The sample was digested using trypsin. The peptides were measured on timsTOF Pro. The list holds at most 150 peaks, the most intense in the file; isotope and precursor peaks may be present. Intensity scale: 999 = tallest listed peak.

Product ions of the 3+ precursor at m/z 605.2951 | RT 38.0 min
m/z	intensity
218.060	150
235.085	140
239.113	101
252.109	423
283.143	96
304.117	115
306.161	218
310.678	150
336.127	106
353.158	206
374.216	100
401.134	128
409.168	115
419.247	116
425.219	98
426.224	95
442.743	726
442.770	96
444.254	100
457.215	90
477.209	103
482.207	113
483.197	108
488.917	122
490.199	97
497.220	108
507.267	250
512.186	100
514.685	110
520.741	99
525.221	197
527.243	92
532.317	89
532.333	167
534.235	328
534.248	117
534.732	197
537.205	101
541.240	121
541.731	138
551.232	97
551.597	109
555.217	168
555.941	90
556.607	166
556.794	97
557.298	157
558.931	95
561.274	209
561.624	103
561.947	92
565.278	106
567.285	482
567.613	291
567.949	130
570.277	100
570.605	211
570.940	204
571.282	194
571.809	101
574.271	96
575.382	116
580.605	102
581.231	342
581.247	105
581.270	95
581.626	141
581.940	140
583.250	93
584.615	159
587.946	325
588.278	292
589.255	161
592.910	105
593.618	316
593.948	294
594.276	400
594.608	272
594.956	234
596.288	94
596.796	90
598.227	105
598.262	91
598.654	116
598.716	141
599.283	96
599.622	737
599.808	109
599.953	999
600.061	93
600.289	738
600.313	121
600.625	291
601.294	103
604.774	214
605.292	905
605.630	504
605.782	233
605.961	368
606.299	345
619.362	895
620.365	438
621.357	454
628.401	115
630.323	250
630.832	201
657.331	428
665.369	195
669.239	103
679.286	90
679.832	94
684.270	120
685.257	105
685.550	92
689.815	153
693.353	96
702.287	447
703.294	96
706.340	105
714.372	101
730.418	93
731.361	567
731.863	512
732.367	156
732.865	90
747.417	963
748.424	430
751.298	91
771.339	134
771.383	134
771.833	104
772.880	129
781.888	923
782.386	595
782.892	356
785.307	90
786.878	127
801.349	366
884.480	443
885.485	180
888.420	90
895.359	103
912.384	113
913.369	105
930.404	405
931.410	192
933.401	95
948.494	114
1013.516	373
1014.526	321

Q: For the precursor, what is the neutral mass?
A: The value is 1812.863 Da, the product of (m/z − 1.00728) and 3.

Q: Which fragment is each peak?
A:
mz,ion
599.95,precursor-NH3+++ 13C
747.42,y6
781.89,y13++
605.29,precursor+++
619.36,y5
600.29,precursor-NH3+++ 13C2
599.62,precursor-NH3+++
442.74,y7++
782.39,y13++ 13C
731.36,y12++
731.86,y12++ 13C
605.63,precursor+++ 13C
567.29,y14+++
702.29,b6
884.48,y7
620.37,y5 13C
748.42,y6 13C
252.11,b2
930.40,b8
1013.52,y8
605.96,precursor+++ 13C2
801.35,b7
782.89,y13++ 13C2
606.30,precursor+++ 13C3
534.24,b9++
1014.53,y8 13C
600.63,precursor-NH3+++ 13C3
507.27,y8++
630.32,y10++
353.16,b3
525.22,b9-H2O++
534.73,b9++ 13C
931.41,b8 13C
885.49,y7 13C
555.22,b5
589.26,b10-H2O++
732.37,y12++ 13C2
235.09,b2-NH3
772.88,y13-H2O++
684.27,b6-H2O
304.12,internal-TSD
912.38,b8-H2O
336.13,b3-NH3
685.26,b6-NH3
913.37,b8-NH3
239.11,internal-HT
537.21,b5-H2O
374.22,y6++
556.79,y9++
599.28,precursor-H2O+++
703.29,b6 13C
598.26,b10++
732.87,y12++ 13C3

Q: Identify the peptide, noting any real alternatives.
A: NHTSDFVEHQALLM[Oxidation]R (0.99)